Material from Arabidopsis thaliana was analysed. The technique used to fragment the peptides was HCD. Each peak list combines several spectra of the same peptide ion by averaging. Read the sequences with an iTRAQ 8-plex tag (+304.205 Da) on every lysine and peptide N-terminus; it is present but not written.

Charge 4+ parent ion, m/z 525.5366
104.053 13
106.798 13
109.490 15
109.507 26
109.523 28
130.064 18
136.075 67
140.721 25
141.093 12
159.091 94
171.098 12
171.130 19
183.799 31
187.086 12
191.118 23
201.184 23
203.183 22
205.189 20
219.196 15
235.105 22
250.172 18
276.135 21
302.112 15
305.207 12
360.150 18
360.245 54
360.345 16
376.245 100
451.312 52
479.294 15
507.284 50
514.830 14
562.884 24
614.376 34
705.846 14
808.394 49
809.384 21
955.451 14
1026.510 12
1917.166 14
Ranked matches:
#1 AMWDFAFQALYK (prob. 0.99)
Mods: only the fixed ones
Intensity explained: 52%
Order not shown by the fragments: W3-D4, A6-L10
Assignments:
104.053 Imm-M
136.075 Imm-Y
159.091 Imm-W
276.135 int FQ
302.112 int WD
305.207 tag ion
376.245 b1+
451.312 y1+
479.294 a2+
507.284 b2+
614.376 y2+
808.394 b4+
809.384 b4+ iso1
955.451 b5+